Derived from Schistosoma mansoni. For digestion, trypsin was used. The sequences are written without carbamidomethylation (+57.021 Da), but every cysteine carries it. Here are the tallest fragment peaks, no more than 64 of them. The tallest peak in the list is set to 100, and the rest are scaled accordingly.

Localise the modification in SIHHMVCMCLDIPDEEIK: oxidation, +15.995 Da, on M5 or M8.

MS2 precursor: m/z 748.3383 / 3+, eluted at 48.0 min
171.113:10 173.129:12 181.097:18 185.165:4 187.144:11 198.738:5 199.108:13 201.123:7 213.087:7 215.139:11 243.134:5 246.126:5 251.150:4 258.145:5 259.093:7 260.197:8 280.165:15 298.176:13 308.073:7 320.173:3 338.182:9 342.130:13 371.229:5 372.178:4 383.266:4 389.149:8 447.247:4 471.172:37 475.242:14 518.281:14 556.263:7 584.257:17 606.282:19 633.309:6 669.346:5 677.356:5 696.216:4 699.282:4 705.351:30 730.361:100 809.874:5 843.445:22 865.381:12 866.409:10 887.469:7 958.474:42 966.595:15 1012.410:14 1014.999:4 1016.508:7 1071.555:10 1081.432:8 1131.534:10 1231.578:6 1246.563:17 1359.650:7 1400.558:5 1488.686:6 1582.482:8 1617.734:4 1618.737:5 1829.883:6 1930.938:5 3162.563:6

M8 fits b5 at 606.282, b6 at 705.351 and b7 at 865.381; the alternative, M5, fails to. M8 bears the modification, and the peptide is SIHHMVCM[+15.9949]CLDIPDEEIK.

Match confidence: 99%
Fragment assignments:
260.197  y2
518.281  y4
633.309  y5
730.361  y6
843.445  y7
958.474  y8
1071.555  y9
1231.578  y10
201.123  b2
338.182  b3
475.242  b4
606.282  b5
705.351  b6
865.381  b7
1012.410  b8
1400.558  b11
371.229  y3-H2O
320.173  b3-H2O
173.129  a2
447.247  a4
677.356  a6
213.087  internal PD
243.134  internal EI
251.150  internal IH
259.093  internal EE
308.073  internal CM[+15.9949]
342.130  internal PDE
372.178  internal EEI
389.149  internal CLD
471.172  internal PDEE
584.257  internal PDEEI
Probably mixed in: ITPTVIEEIDDENAREAAQK, charge 3, m/z 748.05; its peaks: b2 215.139, y8 887.469, y9 1016.508, y10 1131.534, y11 1246.563, y12 1359.650, y13 1488.686, y14 1617.734, y16 1829.883, y17 1930.938